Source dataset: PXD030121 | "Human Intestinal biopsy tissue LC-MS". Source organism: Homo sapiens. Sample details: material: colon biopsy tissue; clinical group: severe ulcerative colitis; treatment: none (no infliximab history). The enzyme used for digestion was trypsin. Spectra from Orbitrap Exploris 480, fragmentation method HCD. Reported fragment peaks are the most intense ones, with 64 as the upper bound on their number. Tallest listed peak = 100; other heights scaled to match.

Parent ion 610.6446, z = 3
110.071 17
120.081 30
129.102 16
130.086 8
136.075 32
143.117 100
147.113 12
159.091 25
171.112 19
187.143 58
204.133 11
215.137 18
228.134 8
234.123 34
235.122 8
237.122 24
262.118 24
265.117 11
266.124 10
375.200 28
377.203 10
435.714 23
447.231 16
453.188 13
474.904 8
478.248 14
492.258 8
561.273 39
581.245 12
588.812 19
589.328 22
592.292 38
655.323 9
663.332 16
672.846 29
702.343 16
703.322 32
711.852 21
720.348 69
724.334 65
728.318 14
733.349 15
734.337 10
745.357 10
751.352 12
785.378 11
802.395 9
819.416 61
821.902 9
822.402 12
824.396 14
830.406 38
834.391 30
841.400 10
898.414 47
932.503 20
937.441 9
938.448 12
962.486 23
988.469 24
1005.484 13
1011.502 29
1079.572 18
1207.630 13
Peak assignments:
147.113 → y1 +K
377.203 → y3 +TE
478.248 → y4 +T
592.292 → y5 +N
720.348 → y6 +Q
819.416 → y7 +V
932.503 → y8 +L
1079.572 → y9 +F
1207.630 → y10 +Q
672.846 → y11(2+) +H
830.406 → y13(2+) +WE
171.112 → b2 +GI
751.352 → b6
898.414 → b7 +F
1011.502 → b8 +L
129.102 → y1-H2O
130.086 → y1-NH3
702.343 → y6-H2O
703.322 → y6-NH3
802.395 → y7-NH3
821.902 → y13-NH3(2+)
733.349 → b6-H2O
143.117 → a2
228.134 → VQ internal
266.124 → HQ internal
453.188 → WEH internal
581.245 → WEHQ internal
110.071 → imm H
120.081 → imm F
159.091 → imm W
822.402 → y13-NH3(2+) 13C
Rank 1: GIWEHQFLVQNTTEK, very strong, 99%
Modified residues: none
Calculated monoisotopic mass: 1828.9108 Da
Bonds covered: 11 of 14
Protein: Serpin B10 (SERPINB10, P48595)
Species: Homo sapiens
Order taken from the database: G1-I2, W3-E4, T13-E14